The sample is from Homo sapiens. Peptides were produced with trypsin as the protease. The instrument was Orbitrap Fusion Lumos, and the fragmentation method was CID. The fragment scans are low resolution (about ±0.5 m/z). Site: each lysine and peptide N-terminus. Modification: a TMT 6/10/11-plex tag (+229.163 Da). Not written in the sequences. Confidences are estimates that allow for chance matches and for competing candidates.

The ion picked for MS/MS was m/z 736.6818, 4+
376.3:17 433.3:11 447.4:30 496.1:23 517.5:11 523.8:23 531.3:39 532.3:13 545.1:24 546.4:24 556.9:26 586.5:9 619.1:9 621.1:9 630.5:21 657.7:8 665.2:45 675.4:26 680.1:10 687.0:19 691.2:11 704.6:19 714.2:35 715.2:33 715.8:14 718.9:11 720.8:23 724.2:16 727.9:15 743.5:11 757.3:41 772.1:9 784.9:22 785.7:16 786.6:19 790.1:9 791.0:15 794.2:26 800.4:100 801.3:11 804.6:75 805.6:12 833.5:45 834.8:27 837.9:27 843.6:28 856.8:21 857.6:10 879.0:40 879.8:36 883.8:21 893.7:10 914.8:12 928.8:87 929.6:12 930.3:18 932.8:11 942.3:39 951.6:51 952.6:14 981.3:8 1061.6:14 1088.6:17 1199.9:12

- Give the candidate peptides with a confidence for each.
  RNPFVFAPTLLTVAVHFEEVAK
Assignment confidence: very strong, 99%
Not ruled out: none found

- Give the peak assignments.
  - 376.3: y1
- 447.4: y2
- 546.4: y3
- 675.4: y4
- 804.6: y5
- 951.6: y6
- 1088.6: y7
- 545.1: y7^2
- 786.6: y12^2
- 893.7: y14^2
- 942.3: y15^2
- 1061.6: b7
- 531.3: b7^2
- 687.0: b10^2
- 743.5: b11^2
- 794.2: b12^2
- 879.0: b14^2
- 928.8: b15^2
- 665.2: b16^3
- 714.2: b17^3
- 757.3: b18^3
- 1199.9: b19^2
- 800.4: b19^3
- 833.5: b20^3
- 843.6: b5 or b13^2
- 805.6: y5 13C
- 952.6: y6 13C